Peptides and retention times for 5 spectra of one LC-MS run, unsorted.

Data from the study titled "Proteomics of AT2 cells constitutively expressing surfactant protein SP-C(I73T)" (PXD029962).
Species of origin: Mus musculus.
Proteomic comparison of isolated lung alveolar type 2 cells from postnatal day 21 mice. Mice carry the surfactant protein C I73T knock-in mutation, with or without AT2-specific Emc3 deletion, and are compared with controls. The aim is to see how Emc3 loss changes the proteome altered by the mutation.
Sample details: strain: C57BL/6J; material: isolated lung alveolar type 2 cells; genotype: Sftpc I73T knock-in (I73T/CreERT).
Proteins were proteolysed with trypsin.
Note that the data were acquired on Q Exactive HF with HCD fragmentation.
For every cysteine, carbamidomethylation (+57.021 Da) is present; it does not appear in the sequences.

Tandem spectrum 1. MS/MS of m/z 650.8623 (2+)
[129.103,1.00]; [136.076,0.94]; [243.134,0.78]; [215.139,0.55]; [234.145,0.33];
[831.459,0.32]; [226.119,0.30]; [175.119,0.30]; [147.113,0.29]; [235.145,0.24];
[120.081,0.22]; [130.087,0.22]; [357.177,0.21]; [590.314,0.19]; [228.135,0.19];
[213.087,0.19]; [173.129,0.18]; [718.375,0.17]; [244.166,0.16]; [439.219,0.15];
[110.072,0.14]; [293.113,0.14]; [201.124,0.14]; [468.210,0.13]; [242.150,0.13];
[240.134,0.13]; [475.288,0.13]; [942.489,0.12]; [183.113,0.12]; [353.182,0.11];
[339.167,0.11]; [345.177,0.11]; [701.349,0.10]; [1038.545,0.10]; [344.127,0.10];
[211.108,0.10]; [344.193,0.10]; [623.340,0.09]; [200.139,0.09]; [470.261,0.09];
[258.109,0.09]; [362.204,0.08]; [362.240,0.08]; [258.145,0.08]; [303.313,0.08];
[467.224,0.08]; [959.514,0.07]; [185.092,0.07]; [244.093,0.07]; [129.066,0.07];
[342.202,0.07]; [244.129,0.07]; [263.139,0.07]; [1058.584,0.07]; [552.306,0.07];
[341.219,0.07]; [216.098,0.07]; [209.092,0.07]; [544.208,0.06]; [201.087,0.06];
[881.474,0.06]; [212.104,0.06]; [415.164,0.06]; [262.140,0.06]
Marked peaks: y1 at 147.11 | y2 at 234.15 | y3 at 362.20 | y4 at 475.29 | y5 at 590.31 | y6 at 718.38 | y7 at 831.46 | y8 at 959.51 | y9 at 1058.58 | b2 at 243.13 | b3 at 342.20 | b4 at 470.26 | y1-H2O at 129.10 | y1-NH3 at 130.09 | y3-H2O at 344.19 | y3-NH3 at 345.18 | y6-NH3 at 701.35 | y8-NH3 at 942.49 | a2 at 215.14 | internal EVQ-H2O at 339.17 | internal VQL at 341.22 | internal EVQ at 357.18
Peptide matches:
  LEVQLQDLQSK (0.99)
Retention time: 71.6 min

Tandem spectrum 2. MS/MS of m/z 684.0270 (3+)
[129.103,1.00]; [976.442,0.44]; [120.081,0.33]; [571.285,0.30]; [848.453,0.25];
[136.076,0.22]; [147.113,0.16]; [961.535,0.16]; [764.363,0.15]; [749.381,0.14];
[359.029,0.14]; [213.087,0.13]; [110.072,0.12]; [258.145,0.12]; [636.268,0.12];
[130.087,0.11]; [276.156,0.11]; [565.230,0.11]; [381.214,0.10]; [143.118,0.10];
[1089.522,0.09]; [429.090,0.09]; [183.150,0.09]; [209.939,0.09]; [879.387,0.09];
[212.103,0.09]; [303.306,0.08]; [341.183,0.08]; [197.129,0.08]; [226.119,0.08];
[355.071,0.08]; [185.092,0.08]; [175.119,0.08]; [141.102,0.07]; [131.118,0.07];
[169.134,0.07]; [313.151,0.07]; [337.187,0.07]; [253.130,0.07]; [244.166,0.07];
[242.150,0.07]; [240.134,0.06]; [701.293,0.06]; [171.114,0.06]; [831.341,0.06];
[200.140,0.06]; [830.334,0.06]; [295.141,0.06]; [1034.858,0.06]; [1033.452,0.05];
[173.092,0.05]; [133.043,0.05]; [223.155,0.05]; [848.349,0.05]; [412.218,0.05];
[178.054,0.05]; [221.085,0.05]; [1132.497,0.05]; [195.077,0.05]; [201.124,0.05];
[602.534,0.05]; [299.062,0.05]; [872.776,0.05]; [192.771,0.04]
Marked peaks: y1 at 147.11 | y2 at 276.16 | y4 at 565.23 | y5 at 636.27 | y6 at 764.36 | y7 at 879.39 | y8 at 976.44 | y9 at 1089.52 | b7 at 749.38 | b8 at 848.45 | b9 at 961.54 | y1-H2O at 129.10 | y1-NH3 at 130.09 | y2-H2O at 258.15 | internal PDK at 341.18 | internal PDKA at 412.22 | internal PDKACE at 701.29 | imm(C(cam)) at 133.04 | imm(Y) at 136.08
Peptide matches:
  KVGYTAEVLLPDKACEEK (0.99)
Retention time: 60.8 min

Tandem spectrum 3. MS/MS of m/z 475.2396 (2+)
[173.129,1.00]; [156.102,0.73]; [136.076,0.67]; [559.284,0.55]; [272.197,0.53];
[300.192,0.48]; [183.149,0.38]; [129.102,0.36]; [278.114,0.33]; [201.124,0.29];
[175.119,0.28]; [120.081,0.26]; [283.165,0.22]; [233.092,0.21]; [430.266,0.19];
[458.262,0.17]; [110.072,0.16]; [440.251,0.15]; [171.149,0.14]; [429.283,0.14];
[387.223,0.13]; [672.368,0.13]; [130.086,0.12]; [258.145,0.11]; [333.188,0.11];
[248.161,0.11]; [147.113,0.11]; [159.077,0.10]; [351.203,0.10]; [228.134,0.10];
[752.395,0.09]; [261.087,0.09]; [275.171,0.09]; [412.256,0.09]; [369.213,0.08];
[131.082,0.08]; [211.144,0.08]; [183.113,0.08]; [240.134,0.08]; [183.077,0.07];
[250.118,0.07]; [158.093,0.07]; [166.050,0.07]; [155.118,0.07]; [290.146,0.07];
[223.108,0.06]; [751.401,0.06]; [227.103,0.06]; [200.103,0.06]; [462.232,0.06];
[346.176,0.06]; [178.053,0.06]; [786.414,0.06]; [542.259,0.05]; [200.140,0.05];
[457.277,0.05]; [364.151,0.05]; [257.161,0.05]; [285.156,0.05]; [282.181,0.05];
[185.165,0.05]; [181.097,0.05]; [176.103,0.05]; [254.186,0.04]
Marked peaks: y1 at 175.12 | y3 at 333.19 | y4 at 462.23 | y5 at 559.28 | y6 at 672.37 | y7 at 786.41 | b2 at 278.11 | y1-NH3 at 158.09 | y4-NH3^2+ at 223.11 | y5-NH3 at 542.26 | b2-NH3 at 261.09 | a2 at 250.12 | imm(Y) at 136.08
Peptide matches:
  YNLPESAR (0.90)
Retention time: 30.7 min

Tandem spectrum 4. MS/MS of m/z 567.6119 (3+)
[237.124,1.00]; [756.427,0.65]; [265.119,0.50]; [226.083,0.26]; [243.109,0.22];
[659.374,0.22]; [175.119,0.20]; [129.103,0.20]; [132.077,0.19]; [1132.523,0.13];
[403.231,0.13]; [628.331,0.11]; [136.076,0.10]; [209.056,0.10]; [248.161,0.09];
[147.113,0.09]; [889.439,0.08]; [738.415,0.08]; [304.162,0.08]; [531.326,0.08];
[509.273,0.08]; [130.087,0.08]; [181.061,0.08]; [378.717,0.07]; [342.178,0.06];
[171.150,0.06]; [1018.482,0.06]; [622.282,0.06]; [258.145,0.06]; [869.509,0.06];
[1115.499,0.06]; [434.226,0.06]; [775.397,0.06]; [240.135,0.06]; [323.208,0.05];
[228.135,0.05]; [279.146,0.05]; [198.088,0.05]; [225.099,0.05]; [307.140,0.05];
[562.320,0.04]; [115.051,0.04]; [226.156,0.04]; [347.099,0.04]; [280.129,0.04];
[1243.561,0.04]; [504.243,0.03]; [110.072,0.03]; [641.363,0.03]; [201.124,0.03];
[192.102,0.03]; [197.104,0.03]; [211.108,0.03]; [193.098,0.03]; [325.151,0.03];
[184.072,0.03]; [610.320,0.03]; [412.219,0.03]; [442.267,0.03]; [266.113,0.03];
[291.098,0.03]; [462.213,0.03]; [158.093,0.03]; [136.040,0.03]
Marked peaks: y1 at 175.12 | y2 at 304.16 | y3 at 403.23 | y4 at 531.33 | y6 at 775.40 | y7 at 889.44 | y8 at 1018.48 | y9 at 1132.52 | b2 at 243.11 | b3 at 342.18 | y1-NH3 at 158.09 | y9-NH3 at 1115.50 | y10-NH3 at 1243.56 | y10-NH3^2+ at 622.28 | b2-H2O at 225.10 | b2-NH3 at 226.08 | b3-NH3 at 325.15
Peptide matches:
  NQVVQNENDEKVER (0.99)
Another precursor seems to contribute: TYIPPKGETK, charge 2, m/z 567.32; its peaks: y1 at 147.11 | y2 at 248.16 | b2 at 265.12 | y4 at 434.23 | y5 at 562.32 | y6 at 659.37 | y7 at 756.43 | y8 at 869.51
Retention time: 12.2 min

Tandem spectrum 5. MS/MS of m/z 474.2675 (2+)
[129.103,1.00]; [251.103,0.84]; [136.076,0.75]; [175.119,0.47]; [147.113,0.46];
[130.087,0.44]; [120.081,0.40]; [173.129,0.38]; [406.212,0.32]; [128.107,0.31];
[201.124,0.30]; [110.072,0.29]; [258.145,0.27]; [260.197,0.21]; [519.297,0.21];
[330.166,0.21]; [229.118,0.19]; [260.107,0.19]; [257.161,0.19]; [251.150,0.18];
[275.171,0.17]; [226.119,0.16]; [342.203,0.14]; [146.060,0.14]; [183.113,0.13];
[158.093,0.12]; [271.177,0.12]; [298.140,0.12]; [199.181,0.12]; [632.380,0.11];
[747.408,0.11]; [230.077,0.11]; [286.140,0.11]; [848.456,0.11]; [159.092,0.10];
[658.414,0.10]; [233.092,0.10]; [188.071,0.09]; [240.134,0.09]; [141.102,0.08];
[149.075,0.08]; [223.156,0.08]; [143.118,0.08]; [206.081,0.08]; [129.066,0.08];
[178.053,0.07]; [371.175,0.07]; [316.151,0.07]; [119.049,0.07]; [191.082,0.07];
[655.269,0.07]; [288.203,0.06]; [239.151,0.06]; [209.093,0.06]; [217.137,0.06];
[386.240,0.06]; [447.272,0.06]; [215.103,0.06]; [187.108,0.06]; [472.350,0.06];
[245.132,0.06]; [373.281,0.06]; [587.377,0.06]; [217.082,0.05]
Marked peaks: y1 at 147.11 | y2 at 275.17 | y3 at 406.21 | y4 at 519.30 | y5 at 632.38 | y6 at 747.41 | y7 at 848.46 | b2 at 201.12 | b3 at 316.15 | y1-H2O at 129.10 | y1-NH3 at 130.09 | y2-H2O at 257.16 | y2-NH3 at 258.15 | b2-H2O at 183.11 | b3-H2O at 298.14 | a2 at 173.13 | internal TDI at 330.17 | internal DII at 342.20
Peptide matches:
  VTDIIMQK (0.99)
Another precursor seems to contribute: DYQDNKADVILK, charge 3, m/z 474.58; its peaks: y2 at 260.20 | y3 at 373.28 | y4 at 472.35 | y5 at 587.38 | y6 at 658.41
Retention time: 43.1 min